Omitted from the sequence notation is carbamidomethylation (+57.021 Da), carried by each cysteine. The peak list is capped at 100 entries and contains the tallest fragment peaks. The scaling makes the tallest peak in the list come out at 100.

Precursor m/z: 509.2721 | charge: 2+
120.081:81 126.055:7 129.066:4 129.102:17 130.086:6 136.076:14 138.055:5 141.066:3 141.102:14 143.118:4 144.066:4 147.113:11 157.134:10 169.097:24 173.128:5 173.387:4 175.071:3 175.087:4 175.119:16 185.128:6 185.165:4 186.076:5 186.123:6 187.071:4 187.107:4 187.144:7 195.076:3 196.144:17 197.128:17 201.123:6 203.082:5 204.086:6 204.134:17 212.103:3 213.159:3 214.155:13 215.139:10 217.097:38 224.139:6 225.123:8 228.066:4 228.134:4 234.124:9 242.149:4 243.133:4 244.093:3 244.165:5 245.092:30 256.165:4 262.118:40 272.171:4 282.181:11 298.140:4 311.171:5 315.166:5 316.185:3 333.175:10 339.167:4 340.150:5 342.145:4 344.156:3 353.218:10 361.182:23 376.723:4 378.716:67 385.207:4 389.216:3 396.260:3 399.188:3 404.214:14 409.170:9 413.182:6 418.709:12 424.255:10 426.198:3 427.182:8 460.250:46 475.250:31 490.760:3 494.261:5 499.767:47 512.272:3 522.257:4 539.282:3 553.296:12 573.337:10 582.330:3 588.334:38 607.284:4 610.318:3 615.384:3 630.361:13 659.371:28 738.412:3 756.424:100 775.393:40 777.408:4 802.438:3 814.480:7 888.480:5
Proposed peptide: FNPALAAEGK
Posterior probability: 99%
Modified residues: none | Monoisotopic mass: 1016.5291 Da | Intensity explained: 54% | Bonds covered: 8 of 9 | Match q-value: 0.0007 | Neutral mass: 1016.530 Da | Order taken from the database: F1-N2
Annotated peaks: 756.424 -> y8, 120.081 -> imm(F), 378.716 -> y8²⁺, 262.118 -> b2, 588.334 -> y6, 475.250 -> y5, 245.092 -> b2-NH3, 659.371 -> y7, 169.097 -> internal-PA, 129.102 -> y1-H2O, 204.134 -> y2, 404.214 -> y4, 141.102 -> internal-PA-CO, 553.296 -> internal-PALAAE, 282.181 -> internal-PAL, 147.113 -> y1, 353.218 -> internal-PALA, 333.175 -> y3, 157.134 -> internal-AL-CO, 424.255 -> internal-PALAA, 234.124 -> a2, 185.128 -> internal-AL, 413.182 -> b4-NH3, 130.086 -> y1-NH3, 186.123 -> y2-H2O, 315.166 -> y3-H2O, 385.207 -> internal-LAAE, 256.165 -> internal-ALA, 187.107 -> y2-NH3, 187.071 -> internal-EG, 342.145 -> b3-NH3, 738.412 -> y8-H2O, 212.103 -> internal-NP

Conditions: Recorded for this sample: organism: human gut microbiota; material: fecal microbes (stool). Proteins were subjected to digestion with trypsin. Spectra were acquired by HCD fragmentation; the instrument was Orbitrap Fusion.